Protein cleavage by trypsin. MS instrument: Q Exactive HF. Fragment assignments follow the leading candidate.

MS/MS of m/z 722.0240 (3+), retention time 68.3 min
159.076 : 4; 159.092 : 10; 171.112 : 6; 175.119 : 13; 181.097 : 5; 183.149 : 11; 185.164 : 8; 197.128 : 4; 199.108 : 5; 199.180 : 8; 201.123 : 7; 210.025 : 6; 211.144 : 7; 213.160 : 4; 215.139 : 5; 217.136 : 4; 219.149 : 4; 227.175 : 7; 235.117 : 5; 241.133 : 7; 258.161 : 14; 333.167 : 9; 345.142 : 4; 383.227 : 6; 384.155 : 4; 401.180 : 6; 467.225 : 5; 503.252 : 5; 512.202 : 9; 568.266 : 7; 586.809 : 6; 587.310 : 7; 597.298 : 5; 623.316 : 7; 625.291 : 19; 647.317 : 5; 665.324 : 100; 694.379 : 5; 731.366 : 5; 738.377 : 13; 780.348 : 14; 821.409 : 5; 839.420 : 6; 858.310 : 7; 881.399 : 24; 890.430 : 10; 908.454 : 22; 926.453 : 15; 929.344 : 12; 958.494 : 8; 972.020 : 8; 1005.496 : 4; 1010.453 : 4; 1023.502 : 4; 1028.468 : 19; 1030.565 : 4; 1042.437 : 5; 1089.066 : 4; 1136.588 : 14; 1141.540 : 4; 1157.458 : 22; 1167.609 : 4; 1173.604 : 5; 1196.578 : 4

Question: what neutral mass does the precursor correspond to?
The neutral mass is 2163.050 Da, from (m/z − 1.00728) × 3.

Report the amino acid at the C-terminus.
That is arginine (R).

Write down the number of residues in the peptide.
19 residues.

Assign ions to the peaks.
y5 665.324
y7 881.399
b9-18 908.454
y8 1028.468
b6 625.291
b9 926.453
y6 780.348
b11 1136.588
y1 175.119
b7 738.377
int. PL-28 183.149
y5^2+ 333.167
b5 512.202
int. II-28 199.180
int. II 227.175
int. PL 211.144
y4 568.266
int. PT-28 171.112
b8 839.420
y5-18 647.317
int. PT-18 181.097
a6 597.298
b10-18^2+ 503.252
int. PT 199.108
b8-18 821.409
int. IT 215.139
y3 467.225
b10 1023.502
y9 1141.540
int. IT-18 197.128
b10-18 1005.496
y8-18 1010.453

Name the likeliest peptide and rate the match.
STADHIITSPLFTDPTYER, 99%

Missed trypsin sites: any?
Missed sites: 0.